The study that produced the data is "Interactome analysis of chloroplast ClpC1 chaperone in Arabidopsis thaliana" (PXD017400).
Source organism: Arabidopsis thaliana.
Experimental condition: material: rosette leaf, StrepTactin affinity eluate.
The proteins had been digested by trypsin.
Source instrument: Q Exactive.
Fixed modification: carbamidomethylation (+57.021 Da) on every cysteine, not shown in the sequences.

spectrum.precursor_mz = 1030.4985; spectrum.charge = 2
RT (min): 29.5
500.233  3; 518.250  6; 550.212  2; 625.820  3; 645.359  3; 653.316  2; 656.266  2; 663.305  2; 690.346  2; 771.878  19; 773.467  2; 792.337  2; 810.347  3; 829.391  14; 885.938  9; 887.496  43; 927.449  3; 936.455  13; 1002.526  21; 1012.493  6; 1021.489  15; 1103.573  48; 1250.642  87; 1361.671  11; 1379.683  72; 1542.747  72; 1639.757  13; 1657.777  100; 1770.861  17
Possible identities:
#1 TSTIDYEFTDGGKEVELR, probability 0.99
Chemical formula: C89H138N22O34; Theoretical neutral mass: 2058.9746 Da; Error: +3.8 ppm; Matched intensity: 97%; Bond coverage: 10 of 17; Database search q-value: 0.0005; Observed mass: 2058.982 Da; Peptide ends: one end was not made by the enzyme
Annotated peaks:
1657.777,y14+
1250.642,y11+
1379.683,y12+
1542.747,y13+
1103.573,y10+
887.496,y8+
1002.526,y9+
771.878,y13++
1770.861,y15+
1021.489,prec-H2O++
829.391,y14++
936.455,y16++
1639.757,y14-H2O+
1361.671,y12-H2O+
885.938,y15++
518.250,b5+
645.359,y5+
810.347,b7+
927.449,y16-H2O++
625.820,y11++
500.233,b5-H2O+
792.337,b7-H2O+
690.346,y12++
663.305,b6-H2O+